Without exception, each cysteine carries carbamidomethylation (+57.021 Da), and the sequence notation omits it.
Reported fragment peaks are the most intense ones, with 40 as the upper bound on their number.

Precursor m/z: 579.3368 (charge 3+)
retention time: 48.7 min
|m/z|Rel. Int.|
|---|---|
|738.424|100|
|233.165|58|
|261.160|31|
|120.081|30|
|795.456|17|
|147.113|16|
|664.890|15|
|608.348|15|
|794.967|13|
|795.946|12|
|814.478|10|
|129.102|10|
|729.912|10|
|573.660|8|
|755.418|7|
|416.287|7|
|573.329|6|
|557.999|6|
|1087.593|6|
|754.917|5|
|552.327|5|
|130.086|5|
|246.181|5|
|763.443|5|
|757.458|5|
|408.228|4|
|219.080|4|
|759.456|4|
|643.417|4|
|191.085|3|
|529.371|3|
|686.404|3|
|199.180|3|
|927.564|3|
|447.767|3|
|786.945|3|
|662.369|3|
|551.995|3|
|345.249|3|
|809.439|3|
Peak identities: 120.081 [immonium F]; 129.102 [y1-H2O]; 130.086 [y1-NH3]; 147.113 [y1]; 233.165 [a2]; 246.181 [y2]; 261.160 [b2]; 345.249 [y3]; 408.228 [b3]; 416.287 [y4]; 529.371 [y5]; 573.329 [precursor-H2O+++]; 573.660 [precursor-NH3+++]; 608.348 [y11++]; 643.417 [y6]; 664.890 [y12++]; 729.912 [y13-NH3++]; 738.424 [y13++]; 757.458 [y7]; 794.967 [y14++]; 809.439 [b6]; 814.478 [y8]; 927.564 [y9]; 1087.593 [y10]
Best match: FLFLKCIGNNLAVVK
Estimated confidence: confident
Share of listed intensity explained: 81%
Stretches of unproven order: none

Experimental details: Sample conditions: run type: standard. Precursors were fragmented using HCD. These are synthetic peptides, not a digest.